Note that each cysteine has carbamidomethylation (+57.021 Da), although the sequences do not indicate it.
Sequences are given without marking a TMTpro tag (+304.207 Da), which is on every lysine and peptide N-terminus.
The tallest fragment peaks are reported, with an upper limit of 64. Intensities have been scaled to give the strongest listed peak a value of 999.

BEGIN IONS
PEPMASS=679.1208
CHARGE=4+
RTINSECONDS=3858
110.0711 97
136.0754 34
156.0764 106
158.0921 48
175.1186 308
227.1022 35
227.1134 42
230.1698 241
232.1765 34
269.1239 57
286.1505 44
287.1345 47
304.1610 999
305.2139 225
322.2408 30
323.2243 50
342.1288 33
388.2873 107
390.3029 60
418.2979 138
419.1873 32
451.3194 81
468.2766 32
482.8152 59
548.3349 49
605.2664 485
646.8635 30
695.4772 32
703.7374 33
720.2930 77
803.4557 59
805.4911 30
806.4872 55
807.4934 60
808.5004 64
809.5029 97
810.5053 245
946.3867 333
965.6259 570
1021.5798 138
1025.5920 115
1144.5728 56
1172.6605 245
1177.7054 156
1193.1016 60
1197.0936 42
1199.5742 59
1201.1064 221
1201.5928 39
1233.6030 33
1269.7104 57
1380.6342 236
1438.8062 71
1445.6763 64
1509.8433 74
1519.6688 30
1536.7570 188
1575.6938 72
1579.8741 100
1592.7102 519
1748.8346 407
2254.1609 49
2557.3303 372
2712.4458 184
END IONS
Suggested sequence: not identified
Observed mass: 2712.454 Da

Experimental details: Sample: Mus musculus. Recorded for this sample: material: chondrocytes; extract: total protein (unenriched); fraction: 02. The digest was prepared with trypsin. The experiment used Orbitrap Fusion Lumos as its mass spectrometer.